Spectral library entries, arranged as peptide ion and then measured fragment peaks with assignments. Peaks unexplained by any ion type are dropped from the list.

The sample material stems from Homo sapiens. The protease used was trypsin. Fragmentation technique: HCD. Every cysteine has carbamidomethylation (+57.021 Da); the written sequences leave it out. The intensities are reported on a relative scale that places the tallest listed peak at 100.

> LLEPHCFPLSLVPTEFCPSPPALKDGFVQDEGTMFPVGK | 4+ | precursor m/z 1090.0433
173.1284 12 internal LS-CO
199.1076 9 internal PT
201.1232 17 internal LS
204.1342 9 y2
310.1399 12 internal PTE-H2O
328.1504 17 internal PTE
400.2557 62 y4
475.2187 11 internal PTEF
547.3242 20 y5
588.7978 22 b10-H2O 2+
597.8031 17 b10 2+
635.2502 18 internal PTEFC
645.3394 14 b11-H2O 2+
836.4348 11 y8
897.4293 25 b7
965.4749 18 y9
984.4733 14 y27 3+
984.8050 32 y27 3+ isotope
1067.0385 49 y20 2+
1080.5056 13 y10
1081.5131 16 y10 isotope
1107.5663 12 b9
1159.0814 63 y22 2+
1176.5886 26 b10-H2O
1194.5978 25 b10
1208.5642 11 y11
1239.0948 19 y23 2+
1289.6709 19 b11-H2O
1307.6786 32 b11
1312.6311 13 y24 2+
1377.6514 10 y37 3+
1406.7501 100 b12
1467.7021 13 y27-NH3 2+
1476.2014 63 y27 2+
1511.7144 10 y14
1626.7485 9 y15
ID confidence: 99%

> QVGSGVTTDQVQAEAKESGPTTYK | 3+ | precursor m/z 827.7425
200.1393 87 a2
210.1236 10 b2-H2O
211.1076 16 b2-NH3
228.1343 28 b2
244.0930 6 internal DQ
268.1292 10 b3-NH3
310.1762 14 y2
345.1408 10 internal TDQ
355.1615 12 b4-NH3
411.2243 8 y3
412.1831 20 b5-NH3
446.1885 11 internal TTDQ
510.2676 15 b6-H2O
511.2516 6 b6-NH3
609.3246 11 y5
666.3463 20 y6
705.3496 8 y13 2+
705.8507 10 y13 2+ isotope
753.3779 29 y7
810.3985 16 y15-NH3 2+
818.9128 18 y15 2+
821.7385 52 p-H2O 3+
822.0728 85 p-NH3 3+
876.4261 28 y16 2+
882.4209 34 y8
926.9500 40 y17 2+
955.4497 22 b10-H2O
968.4683 10 y18-H2O 2+
977.4738 100 y18 2+
1010.5146 25 y9
1027.0070 10 y19 2+
1027.5083 15 y19 2+ isotope
1054.5162 17 b11-H2O
1055.5176 30 y20 2+
1081.5522 36 y10
1099.0349 8 y21 2+
1099.5359 14 y21 2+ isotope
1119.0382 11 y22-NH3 2+
1127.5452 51 y22 2+
1128.0466 82 y22 2+ isotope
1210.5936 30 y11
1281.6310 45 y12
1392.6667 15 y13-NH3
1409.6887 42 y13
1508.7568 19 y14
1751.8424 8 y16
ID confidence: 99%

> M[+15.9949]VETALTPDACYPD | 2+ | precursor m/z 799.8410
133.0430 4 imm(C(cam))
136.0757 22 imm(Y)
171.1128 3 internal TP-CO
199.1077 3 internal TP
213.0870 6 y2-H2O
219.1161 6 a2
231.0976 100 y2
247.1111 7 b2
284.1244 8 internal PDA
324.1014 3 internal CY
376.1537 9 b3
385.1718 2 internal TPDA
394.1612 13 y3
444.1554 9 internal PDAC
459.1917 5 b4-H2O
477.2021 6 b4
530.2284 12 b5-H2O
548.2387 9 b5
597.3249 3 b6-CH4SO
607.2190 13 y5-H2O
633.3280 4 a6
643.3130 4 b6-H2O
661.3235 13 b6
698.3713 3 b7-CH4SO
744.3606 12 b7-H2O
762.3714 23 b7
837.3096 12 y7
938.3568 6 y8
ID confidence: 99%